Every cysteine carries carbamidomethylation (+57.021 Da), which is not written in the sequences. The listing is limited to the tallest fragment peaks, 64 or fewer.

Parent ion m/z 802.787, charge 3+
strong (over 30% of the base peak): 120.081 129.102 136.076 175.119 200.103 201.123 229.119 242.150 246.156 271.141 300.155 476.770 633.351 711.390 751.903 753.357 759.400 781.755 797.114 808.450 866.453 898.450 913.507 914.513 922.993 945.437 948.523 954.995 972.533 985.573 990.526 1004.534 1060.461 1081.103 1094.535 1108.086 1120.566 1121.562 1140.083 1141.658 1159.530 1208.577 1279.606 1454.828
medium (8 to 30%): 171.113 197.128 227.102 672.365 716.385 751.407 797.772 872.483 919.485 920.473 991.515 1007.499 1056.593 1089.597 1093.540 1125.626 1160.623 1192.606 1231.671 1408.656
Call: RLVSRPQDALEGVILSPSLEAR
Match confidence: fairly confident, 90%
Mods: none; Formula: C104H180N32O33; Calculated mass: 2405.3391 Da; Matched intensity: 25%; Cleavages seen: 9 of 21; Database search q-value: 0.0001; Organism: Mus musculus; Neutral mass: 2405.339 Da
Peak identities:
y1: 175.12
y2: 246.16
internal DAL: 300.16
b8^2+: 476.77
b11^2+: 633.35
y6: 672.37
y7: 759.40
p-17^3+: 797.11
y8: 872.48
y9: 985.57
b20^2+: 1081.10
y21^2+: 1125.63
y11: 1141.66
y14: 1454.83

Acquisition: Sample species: Mus musculus. Experimental condition: strain: Min6; material: pancreatic beta cell line cells; treatment: anti-Flag pull-down; extract: Flag immunoprecipitation eluate. The enzyme used for digestion was trypsin. Data were collected with HCD fragmentation on Orbitrap Fusion Lumos.